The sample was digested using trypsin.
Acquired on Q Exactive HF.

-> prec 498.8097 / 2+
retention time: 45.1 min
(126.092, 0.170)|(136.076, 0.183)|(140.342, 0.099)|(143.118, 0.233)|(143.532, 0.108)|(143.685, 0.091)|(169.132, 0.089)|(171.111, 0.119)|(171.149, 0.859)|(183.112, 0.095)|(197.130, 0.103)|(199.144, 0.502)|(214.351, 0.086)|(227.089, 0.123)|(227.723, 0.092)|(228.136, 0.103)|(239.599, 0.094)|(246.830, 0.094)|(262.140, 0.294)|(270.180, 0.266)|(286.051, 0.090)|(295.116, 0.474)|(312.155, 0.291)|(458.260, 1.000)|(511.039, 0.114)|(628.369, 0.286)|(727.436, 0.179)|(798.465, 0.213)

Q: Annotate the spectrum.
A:
m/z 262.140: y2 +DK
m/z 458.260: y4 +PV
m/z 628.369: y6 +GL
m/z 727.436: y7 +V
m/z 798.465: y8 +A
m/z 199.144: b2 +VV
m/z 270.180: b3 +A
m/z 171.149: a2
m/z 143.118: internal VA-CO
m/z 169.132: internal PV-CO
m/z 171.111: internal VA
m/z 197.130: internal PV
m/z 228.136: internal AVG
m/z 312.155: internal PVD

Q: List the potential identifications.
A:
- VVAVGLPVDK [99%]

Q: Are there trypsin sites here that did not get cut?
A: No missed sites.

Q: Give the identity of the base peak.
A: m/z 458.260 = y4; the last 4 residues (PVDK), charge 1+.